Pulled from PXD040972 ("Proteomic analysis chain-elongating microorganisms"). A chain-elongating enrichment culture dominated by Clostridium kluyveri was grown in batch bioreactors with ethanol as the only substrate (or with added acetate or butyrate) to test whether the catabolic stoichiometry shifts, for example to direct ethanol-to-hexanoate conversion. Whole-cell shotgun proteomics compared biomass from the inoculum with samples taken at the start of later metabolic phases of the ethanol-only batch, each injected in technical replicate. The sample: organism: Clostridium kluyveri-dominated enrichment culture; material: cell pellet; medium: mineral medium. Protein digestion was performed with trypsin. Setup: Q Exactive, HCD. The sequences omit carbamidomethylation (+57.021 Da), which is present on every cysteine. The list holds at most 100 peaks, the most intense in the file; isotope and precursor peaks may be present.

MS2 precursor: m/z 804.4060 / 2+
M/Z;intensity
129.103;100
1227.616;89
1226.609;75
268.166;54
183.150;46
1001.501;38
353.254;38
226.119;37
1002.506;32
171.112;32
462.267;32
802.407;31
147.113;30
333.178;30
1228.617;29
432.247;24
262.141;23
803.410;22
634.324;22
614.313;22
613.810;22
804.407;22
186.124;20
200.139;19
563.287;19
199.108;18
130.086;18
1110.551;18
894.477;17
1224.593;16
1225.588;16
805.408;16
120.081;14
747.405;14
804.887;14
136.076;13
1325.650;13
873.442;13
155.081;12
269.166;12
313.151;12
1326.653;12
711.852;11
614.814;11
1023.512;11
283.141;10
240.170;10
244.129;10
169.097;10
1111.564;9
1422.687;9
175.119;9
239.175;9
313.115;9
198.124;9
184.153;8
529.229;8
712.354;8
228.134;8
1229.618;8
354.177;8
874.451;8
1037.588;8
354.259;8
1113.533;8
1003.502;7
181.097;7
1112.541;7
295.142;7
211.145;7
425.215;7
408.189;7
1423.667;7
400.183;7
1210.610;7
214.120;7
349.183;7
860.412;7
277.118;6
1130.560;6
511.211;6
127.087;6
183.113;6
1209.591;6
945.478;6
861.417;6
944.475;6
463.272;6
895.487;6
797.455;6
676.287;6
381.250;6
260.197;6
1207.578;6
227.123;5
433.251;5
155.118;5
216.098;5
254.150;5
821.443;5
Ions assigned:
ion	m/z
y1 +K	147.113
y2 +D	262.141
y3 +A	333.178
y4 +V	432.247
y5 +M	563.287
y6 +A	634.324
y7 +I	747.405
y8 +F	894.477
y9 +E	1023.512
y10 +S	1110.551
y11 +N	1224.593
y12 +T	1325.650
y13 +P	1422.687
y13(2+)	711.852
b2 +GK	186.124
y1-18	129.103
y1-17	130.086
y2-18	244.129
y11-17	1207.578
b2-17	169.097
p(2+)	804.407
internal PTN-18	295.142
internal PTN	313.151
internal PTNS	400.183
internal PTNSE	529.229
imm(F)	120.081
y4 13C	433.251
y13(2+) 13C	712.354
y8 13C	895.487
y10 13C	1111.564
y11 13C	1225.588
y12 13C	1326.653
Plausible peptides: {"GKPTNSEFIAMVADK": "99%"}
Elemental formula: C70H114N18O23S | Calculated mass: 1606.8025 Da | Backbone bonds with an ion: 13 of 14 | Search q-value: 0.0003 | Neutral mass: 1606.797 Da